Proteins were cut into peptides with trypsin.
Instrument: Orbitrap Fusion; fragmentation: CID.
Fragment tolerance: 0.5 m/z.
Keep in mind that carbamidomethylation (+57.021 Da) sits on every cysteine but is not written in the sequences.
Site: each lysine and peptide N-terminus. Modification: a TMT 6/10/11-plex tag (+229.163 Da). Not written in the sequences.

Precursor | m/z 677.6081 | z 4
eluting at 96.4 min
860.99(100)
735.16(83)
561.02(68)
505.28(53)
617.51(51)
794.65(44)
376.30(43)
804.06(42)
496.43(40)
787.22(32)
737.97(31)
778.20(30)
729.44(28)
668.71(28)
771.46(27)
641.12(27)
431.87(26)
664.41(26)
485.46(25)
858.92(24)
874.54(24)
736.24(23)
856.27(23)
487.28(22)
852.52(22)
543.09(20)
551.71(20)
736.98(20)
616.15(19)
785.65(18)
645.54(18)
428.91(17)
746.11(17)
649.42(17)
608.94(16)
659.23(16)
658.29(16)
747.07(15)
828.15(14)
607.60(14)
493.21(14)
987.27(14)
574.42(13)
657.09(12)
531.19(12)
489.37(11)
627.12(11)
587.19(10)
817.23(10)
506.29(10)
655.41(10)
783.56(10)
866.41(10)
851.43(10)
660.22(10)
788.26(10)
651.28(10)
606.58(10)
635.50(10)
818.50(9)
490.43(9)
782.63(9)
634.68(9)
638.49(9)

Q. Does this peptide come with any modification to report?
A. No, none.

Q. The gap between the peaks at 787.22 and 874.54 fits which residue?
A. The gap comes to 87.32. The residue that fits is serine (S), residue mass 87.03.

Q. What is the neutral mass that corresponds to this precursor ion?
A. Subtract 1.00728 from the m/z and multiply the result by 4: 2706.403 Da.

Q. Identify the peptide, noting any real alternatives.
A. IDEAESLNDEELEEKEK
Confidence in the match: almost certain, 99%

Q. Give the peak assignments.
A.
y1 376.30
y4²⁺ 496.43
y2 505.28
y2 isotope 506.29
y5²⁺ 561.02
b3 587.19
b9²⁺ 608.94
y6²⁺ 617.51
b4 658.29
b11²⁺ 737.97
b5 787.22
b5 isotope 788.26
b12²⁺ 794.65
y9²⁺ 804.06
b13²⁺ 858.92
y10²⁺ 860.99
b6 874.54

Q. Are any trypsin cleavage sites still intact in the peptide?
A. 1, after K15.